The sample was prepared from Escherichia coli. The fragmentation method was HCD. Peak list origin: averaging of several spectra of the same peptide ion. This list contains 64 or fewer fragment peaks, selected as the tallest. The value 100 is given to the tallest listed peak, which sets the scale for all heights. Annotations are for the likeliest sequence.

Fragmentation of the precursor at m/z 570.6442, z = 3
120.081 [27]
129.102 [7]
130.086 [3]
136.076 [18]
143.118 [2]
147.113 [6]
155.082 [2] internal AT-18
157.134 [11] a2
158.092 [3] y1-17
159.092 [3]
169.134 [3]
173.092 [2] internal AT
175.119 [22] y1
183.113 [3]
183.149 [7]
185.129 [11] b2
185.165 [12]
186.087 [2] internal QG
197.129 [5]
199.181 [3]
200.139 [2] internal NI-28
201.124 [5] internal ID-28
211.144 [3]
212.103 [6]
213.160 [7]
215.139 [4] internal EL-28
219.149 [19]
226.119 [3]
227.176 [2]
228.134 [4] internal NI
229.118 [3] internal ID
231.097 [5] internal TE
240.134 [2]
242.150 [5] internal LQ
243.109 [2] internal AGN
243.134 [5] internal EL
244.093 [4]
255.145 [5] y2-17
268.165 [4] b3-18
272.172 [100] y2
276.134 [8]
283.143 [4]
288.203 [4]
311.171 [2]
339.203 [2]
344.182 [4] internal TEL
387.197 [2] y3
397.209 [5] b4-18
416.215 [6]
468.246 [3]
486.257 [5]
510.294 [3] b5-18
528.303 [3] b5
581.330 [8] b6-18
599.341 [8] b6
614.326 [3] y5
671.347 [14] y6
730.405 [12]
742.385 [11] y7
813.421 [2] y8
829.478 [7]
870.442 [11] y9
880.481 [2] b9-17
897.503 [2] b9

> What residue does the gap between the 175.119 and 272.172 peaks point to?
A residue mass of 97.053, that of proline (P), matches the observed gap of 97.053.

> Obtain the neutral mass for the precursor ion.
With 1.00728 as the proton mass, (m/z − 1.00728) × 3 = 1708.911 Da.

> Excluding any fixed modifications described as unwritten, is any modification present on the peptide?
None.

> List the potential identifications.
LATELALQGAAGNIDPR, confident, 99%

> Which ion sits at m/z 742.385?
The ion y7 accounts for m/z 742.385: the last 7 residues (AGNIDPR), charge 1+.

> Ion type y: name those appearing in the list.
y1, y2, y3, y5, y6, y7, y8 and y9.

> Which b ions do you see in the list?
b2, b5, b6 and b9.

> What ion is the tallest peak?
mz=272.172; ion=y2; description=the last 2 residues (PR), charge 1+